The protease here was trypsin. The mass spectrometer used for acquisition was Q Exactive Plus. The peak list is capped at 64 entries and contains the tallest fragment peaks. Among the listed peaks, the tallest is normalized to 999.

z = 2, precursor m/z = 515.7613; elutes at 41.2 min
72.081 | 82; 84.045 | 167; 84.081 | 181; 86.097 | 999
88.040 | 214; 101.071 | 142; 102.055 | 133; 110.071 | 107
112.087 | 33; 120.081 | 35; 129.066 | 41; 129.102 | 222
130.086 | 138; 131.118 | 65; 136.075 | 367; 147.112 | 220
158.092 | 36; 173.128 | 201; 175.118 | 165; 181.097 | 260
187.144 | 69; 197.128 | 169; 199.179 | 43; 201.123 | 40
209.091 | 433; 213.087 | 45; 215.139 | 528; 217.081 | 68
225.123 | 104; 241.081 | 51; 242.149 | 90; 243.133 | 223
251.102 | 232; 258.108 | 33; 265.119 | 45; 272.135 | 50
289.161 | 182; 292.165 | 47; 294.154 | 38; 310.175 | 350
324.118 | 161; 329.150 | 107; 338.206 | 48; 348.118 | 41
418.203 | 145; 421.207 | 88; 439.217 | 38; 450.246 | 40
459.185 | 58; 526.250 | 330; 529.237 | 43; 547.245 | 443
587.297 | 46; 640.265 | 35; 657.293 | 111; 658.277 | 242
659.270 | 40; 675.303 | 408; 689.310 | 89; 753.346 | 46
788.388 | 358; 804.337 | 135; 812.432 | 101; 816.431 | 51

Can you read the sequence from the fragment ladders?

The precursor has m/z 515.7613 and charge 2+, which gives a neutral mass of 1029.508 Da.

y ions read from the C-terminal end; the starting point is water plus a proton (19.018):
y1 175.118: +156.100 = R
y2 289.161: +114.043 = N
y3 418.203: +129.042 = E
y4 547.245: +129.042 = E
y5 675.303: +128.058 = Q
y6 788.388: +113.085 = L/I
Delta mass, final y ion to intact peptide (MH+): 242.13 = perhaps E + L/I, or K + N (order unknown)

The steps fix <gap 242.13>LQEENR, where a mass stands for residues that they leave open. Read L as L or I.

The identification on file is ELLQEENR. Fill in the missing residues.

242.13 Da is EL, whose residues add up to 242.127.
Its calculated mass is 1029.509 Da, and the precursor gives 1029.508.

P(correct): 0.99
Assigned peaks:
mz,ion
86.10,Imm-L/I
215.14,a2
547.25,y4
675.30,y5
788.39,y6
658.28,y5-NH3
243.13,b2
289.16,y2
84.05,Imm-E-H2O
175.12,y1
418.20,y3
101.07,Imm-Q
102.06,a1
657.29,y5-H2O
329.15,y5-H2O²⁺
225.12,b2-H2O
242.15,LQ internal
272.14,y2-NH3
338.21,b3-H2O
265.12,y4-H2O²⁺
529.24,y4-H2O
158.09,y1-NH3
258.11,QE internal
112.09,Imm-R-NH3